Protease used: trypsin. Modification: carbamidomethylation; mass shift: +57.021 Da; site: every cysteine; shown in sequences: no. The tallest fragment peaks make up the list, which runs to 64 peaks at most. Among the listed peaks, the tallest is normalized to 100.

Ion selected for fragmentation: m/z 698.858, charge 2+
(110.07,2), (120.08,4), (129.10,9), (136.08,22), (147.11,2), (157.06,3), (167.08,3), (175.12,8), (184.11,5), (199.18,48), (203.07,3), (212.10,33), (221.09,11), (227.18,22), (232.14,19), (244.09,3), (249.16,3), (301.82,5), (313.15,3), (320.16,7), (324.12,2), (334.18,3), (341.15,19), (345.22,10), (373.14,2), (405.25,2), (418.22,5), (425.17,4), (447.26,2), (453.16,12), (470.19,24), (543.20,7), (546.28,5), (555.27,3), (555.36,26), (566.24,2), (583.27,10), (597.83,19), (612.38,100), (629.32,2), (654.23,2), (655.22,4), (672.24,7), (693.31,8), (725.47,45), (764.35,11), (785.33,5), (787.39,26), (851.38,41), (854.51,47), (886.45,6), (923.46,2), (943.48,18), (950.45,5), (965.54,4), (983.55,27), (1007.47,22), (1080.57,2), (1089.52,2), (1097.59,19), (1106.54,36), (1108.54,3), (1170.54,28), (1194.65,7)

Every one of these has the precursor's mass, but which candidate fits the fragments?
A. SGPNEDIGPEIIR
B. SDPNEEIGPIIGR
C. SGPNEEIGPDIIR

B.

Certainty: 99%
Assignments: y(1) 175.12, PN-CO internal 184.11, b(2) 203.07, PN internal 212.10, y(2) 232.14, NE internal 244.09, PNE internal 341.15, y(3) 345.22, NEE internal 373.14, PNEE internal 470.19, b(5) 543.20, y(5) 555.36, PNEEI internal 583.27, y(11)++ 597.83, y(6) 612.38, b(6)-H2O 654.23, b(6)-NH3 655.22, b(6) 672.24, y(7) 725.47, b(7) 785.33, y(8) 854.51, y(9)-H2O 965.54, y(9) 983.55, y(10)-NH3 1080.57, y(10) 1097.59, y(11) 1194.65
Further peaks fit a co-eluting peptide: LIYGVSAM[Oxidation]QGWR/2 at m/z 698.85, with b(2) 227.18, y(3) 418.22, b(4) 447.26, y(4) 546.28, y(5) 693.31, y(6) 764.35, y(7) 851.38, y(8) 950.45, y(9) 1007.47, y(10) 1170.54